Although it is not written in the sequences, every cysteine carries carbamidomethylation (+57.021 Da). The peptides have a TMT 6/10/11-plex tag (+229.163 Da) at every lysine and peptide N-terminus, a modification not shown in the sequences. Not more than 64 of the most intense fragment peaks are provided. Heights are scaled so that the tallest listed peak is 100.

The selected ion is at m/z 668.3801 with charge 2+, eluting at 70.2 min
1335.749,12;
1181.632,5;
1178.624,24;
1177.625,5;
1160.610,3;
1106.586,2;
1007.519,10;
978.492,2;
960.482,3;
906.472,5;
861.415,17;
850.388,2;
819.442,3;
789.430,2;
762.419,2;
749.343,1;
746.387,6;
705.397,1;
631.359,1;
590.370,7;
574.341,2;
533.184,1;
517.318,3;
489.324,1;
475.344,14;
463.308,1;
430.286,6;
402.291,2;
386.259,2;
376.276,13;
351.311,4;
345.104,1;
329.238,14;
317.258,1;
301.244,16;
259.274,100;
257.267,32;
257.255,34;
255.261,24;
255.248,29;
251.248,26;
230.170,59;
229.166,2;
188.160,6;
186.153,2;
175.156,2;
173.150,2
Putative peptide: VTSGGDDVK
Confidence in the match: confident
Modifications: only the fixed ones; Monoisotopic mass: 1334.7447 Da; Backbone bonds with an ion: 8 of 8; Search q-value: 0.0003; From protein: Carboxypeptidase E (MGAL_10B082010, A0A8B6EQP5); Position in protein: 377-385; Protein's organism: Mytilus galloprovincialis
Identified fragments:
| m/z | ion |
|---|---|
| 230.170 | cleaved tag |
| 301.244 | a1 |
| 329.238 | b1 |
| 345.104 | internal-GGDD |
| 376.276 | y1 |
| 402.291 | a2 |
| 430.286 | b2 |
| 475.344 | y2 |
| 489.324 | a3 |
| 517.318 | b3 |
| 574.341 | b4 |
| 590.370 | y3 |
| 631.359 | b5 |
| 705.397 | y4 |
| 746.387 | b6 |
| 762.419 | y5 |
| 819.442 | y6 |
| 861.415 | b7 |
| 906.472 | y7 |
| 960.482 | b8 |
| 1007.519 | y8 |
| 1335.749 | parent |

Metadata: The sample was sourced from Mytilus galloprovincialis. Conditions of this sample: material: oocytes; multiplexed conditions: seawater control, DMSO 1.5 M, ethylene glycol 1.5 M, each cryoprotectant with flash freezing or monitored slow freezing; fraction: 3. enzyme=trypsin. Measured on LTQ Orbitrap Elite.